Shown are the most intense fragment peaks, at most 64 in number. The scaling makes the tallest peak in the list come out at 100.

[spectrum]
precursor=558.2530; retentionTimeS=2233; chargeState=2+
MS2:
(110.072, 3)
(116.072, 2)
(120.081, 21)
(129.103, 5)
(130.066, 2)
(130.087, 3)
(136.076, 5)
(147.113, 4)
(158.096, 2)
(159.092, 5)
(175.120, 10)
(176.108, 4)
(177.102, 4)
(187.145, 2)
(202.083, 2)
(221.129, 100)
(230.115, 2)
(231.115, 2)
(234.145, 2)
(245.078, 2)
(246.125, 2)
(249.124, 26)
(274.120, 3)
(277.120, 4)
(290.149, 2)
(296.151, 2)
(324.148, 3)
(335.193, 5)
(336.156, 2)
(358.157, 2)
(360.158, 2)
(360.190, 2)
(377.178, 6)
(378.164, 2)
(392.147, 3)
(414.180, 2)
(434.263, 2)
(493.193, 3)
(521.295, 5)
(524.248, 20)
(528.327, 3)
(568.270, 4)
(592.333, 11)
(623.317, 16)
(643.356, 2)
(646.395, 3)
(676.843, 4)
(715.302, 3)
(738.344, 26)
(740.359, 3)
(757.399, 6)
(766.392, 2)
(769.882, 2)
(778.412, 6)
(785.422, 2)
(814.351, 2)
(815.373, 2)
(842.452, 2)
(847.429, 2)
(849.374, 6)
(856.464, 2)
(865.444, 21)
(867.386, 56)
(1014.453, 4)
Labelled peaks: 175.120 = y1 | 290.149 = y2 | 377.178 = y3 | 524.248 = y4 | 623.317 = y5 | 738.344 = y6 | 867.386 = y7 | 1014.453 = y8 | 249.124 = b2 | 378.164 = b3 | 493.193 = b4 | 849.374 = y7-H2O | 231.115 = b2-H2O | 360.158 = b3-H2O | 221.129 = a2 | 245.078 = int. ED | 277.120 = int. FE | 392.147 = int. FED | 120.081 = imm(F)
Likeliest peptide: TFEDVFSDR [99%]
PTMs: none
Error: -1.5 ppm
Explained intensity: 66%
Backbone bonds with an ion: 8 of 8
Species: Homo sapiens
Observed mass: 1114.491 Da
Order not fixed by the main ion series: none

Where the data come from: Material from Homo sapiens was analysed. Fragmentation: HCD.